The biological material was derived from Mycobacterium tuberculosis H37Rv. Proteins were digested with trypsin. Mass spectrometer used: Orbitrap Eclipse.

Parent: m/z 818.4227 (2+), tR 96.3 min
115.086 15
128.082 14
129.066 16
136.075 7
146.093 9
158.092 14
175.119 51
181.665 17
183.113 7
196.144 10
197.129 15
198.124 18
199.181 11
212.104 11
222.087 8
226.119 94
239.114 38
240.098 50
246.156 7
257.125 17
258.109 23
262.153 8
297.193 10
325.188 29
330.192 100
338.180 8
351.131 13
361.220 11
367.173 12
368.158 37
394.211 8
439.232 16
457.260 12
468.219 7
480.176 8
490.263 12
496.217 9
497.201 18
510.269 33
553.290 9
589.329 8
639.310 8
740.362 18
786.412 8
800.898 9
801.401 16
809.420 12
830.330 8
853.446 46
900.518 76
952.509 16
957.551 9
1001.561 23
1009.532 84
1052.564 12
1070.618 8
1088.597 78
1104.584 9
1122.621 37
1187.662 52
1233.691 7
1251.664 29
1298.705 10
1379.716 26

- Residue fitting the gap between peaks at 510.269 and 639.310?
  Gap: 129.041 | Match: glutamate (E) | Residue mass: 129.043

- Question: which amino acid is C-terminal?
  Arginine (R)

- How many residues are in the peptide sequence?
  It contains 14 residues.

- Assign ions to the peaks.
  {"175.119": "y_1 +R", "338.180": "y_2 +Y", "439.232": "y_3 +T", "510.269": "y_4 +A", "639.310": "y_5 +E", "740.362": "y_6 +T", "853.446": "y_7 +L", "952.509": "y_8 +V", "1009.532": "y_9 +G", "1122.621": "y_10 +L", "1251.664": "y_11 +E", "1379.716": "y_12 +Q", "257.125": "b_2 +QQ", "158.092": "y_1-NH3", "239.114": "b_2-H2O", "240.098": "b_2-NH3", "367.173": "b_3-H2O", "368.158": "b_3-NH3", "496.217": "b_4-H2O", "497.201": "b_4-NH3", "809.420": "precursor-H2O^2", "258.109": "QE internal", "136.075": "imm. Y"}

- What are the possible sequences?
  1) QQQELGVLTEATYR	near certain, 99%

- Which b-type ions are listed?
  b2.

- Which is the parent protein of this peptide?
  Encapsulin nanocompartment protein Rv1762c (Rv1762c, O06797), residues 61 to 74.

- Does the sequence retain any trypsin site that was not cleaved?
  Zero missed sites.